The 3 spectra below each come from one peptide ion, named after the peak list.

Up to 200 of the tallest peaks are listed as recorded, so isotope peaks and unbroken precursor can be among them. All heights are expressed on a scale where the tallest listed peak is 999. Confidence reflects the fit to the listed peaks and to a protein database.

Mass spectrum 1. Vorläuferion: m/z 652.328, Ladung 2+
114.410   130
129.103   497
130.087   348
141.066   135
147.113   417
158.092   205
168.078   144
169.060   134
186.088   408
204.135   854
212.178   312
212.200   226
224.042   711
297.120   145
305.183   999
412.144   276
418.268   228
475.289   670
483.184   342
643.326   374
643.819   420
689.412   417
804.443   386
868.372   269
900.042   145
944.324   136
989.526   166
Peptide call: QGENADTLGLTGK
Match probability: 0.99
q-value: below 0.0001
Species: Bacillus subtilis
Order not fixed by the main ion series: Q1-G2, N4-A5, T7-L8
Fragment assignments: y1 147.113 | y2 204.135 | y3 305.183 | y4 418.268 | y5 475.289 | y7 689.412 | y8 804.443 | y10 989.526 | b2 186.088 | y1-H2O 129.103 | y1-NH3 130.087 | b2-H2O 168.078 | b2-NH3 169.060 | b3-H2O 297.120 | b4-NH3 412.144 | b5-NH3 483.184 | b9-H2O 868.372 | a2 158.092 | parent-H2O 2+ 643.326 | parent-NH3 2+ 643.819

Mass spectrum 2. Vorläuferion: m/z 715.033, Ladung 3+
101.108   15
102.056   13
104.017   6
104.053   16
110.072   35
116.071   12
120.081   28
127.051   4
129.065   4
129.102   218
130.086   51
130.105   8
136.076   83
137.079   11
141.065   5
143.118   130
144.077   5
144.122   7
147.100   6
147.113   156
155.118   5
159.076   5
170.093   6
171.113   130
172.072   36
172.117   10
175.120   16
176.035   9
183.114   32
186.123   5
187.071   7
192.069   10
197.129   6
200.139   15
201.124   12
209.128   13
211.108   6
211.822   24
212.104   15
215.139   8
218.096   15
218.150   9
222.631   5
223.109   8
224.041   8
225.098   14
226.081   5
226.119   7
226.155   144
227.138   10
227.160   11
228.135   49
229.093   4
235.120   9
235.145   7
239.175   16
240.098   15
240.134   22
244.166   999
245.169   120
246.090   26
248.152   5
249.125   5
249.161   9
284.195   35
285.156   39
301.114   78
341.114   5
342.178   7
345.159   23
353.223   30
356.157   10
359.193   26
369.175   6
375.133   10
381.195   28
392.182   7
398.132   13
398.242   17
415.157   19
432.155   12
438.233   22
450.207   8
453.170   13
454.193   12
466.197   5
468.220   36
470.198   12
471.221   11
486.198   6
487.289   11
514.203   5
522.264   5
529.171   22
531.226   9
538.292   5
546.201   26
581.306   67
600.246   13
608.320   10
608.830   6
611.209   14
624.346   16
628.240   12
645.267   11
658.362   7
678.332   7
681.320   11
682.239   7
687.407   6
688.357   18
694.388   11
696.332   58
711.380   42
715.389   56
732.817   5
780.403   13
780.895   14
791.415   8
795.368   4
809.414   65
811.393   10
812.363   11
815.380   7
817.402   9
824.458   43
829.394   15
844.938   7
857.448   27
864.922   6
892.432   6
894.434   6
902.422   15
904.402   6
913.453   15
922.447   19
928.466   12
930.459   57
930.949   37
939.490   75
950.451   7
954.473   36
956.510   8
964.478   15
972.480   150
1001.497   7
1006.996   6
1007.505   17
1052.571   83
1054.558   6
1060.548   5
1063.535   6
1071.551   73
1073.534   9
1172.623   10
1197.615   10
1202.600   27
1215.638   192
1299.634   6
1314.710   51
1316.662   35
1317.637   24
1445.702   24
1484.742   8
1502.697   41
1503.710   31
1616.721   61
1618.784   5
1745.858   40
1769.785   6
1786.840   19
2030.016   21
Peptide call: LGINGENMVYLDLSHKDPK
Match probability: 0.99
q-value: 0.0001
Species: Bacillus subtilis
Order not fixed by the main ion series: G5-E6, N7-M8
Fragment assignments: y1 147.113 | y2 244.166 | y3 359.193 | y4 487.289 | y5 624.346 | y6 711.380 | y7 824.458 | y8 939.490 | y9 1052.571 | y10 1215.638 | y10 2+ 608.320 | y11 1314.710 | y13 2+ 780.403 | y15 1745.858 | y16 2+ 930.459 | y18 2030.016 | b2 171.113 | b3 284.195 | b4 398.242 | b8 829.394 | b9 928.466 | y1-H2O 129.102 | y1-NH3 130.086 | y2-H2O 226.155 | y2-NH3 227.138 | y4-H2O 2+ 235.145 | y10-H2O 1197.615 | y15-NH3 2+ 864.922 | y18-NH3 2+ 1006.996 | b5-NH3 438.233 | b7-NH3 681.320 | b8-NH3 812.363 | a2 143.118 | internal NG-CO 144.077 | internal GE-CO 159.076 | internal NG 172.072 | internal LS-H2O 183.114 | internal GE 187.071 | internal IN-CO 200.139 | internal LS 201.124 | internal NM-CO 218.096 | internal SH 225.098 | internal IN 228.135 | internal NM 246.090 | internal GIN 285.156 | internal NGE 301.114 | internal GING 342.178 | internal NMV 345.159 | internal ENM 375.133 | internal YLD 392.182 | internal NGEN 415.157 | internal GENM 432.155 | internal SHKD 468.220 | immonium K 101.108 | immonium E 102.056 | immonium M 104.053 | immonium H 110.072 | immonium Y 136.076 | y1-H2O isotope 130.105 | immonium Y isotope 137.079 | a2 isotope 144.122 | b2 isotope 172.117 | y2-H2O isotope 227.160 | y2 isotope 245.169

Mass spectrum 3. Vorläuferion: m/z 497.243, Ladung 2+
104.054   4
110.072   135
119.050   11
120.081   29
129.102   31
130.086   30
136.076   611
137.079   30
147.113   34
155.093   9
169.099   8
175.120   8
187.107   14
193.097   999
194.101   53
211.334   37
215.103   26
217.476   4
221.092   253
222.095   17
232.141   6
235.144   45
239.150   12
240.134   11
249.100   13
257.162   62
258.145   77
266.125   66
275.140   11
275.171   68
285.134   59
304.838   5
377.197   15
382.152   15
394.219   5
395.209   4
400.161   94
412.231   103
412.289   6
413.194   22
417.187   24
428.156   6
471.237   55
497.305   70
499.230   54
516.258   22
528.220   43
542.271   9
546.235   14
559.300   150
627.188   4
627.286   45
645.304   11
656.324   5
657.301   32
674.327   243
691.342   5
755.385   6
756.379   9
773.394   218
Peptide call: GYVDFHQK
Match probability: 0.99
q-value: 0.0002
Species: Bacillus subtilis
Order not fixed by the main ion series: G1-Y2
Fragment assignments: y1 147.113 | y2 275.171 | y3 412.231 | y4 559.300 | y5 674.327 | y6 773.394 | b2 221.092 | y1-H2O 129.102 | y1-NH3 130.086 | y2-H2O 257.162 | y2-NH3 258.145 | y3-H2O 394.219 | y4-NH3 542.271 | y5-NH3 657.301 | y6-H2O 755.385 | a2 193.097 | internal VD-CO 187.107 | internal VD 215.103 | internal HQ 266.125 | internal FH 285.134 | internal DFH 400.161 | internal FHQ 413.194 | internal VDFH 499.230 | internal DFHQ 528.220 | immonium H 110.072 | immonium F 120.081 | immonium Y 136.076 | immonium Y isotope 137.079 | a2 isotope 194.101 | b2 isotope 222.095

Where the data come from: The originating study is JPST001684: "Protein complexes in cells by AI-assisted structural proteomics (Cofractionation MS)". Derived from Bacillus subtilis subsp. subtilis str. 168. Proteins were proteolysed with trypsin. Run on Q Exactive.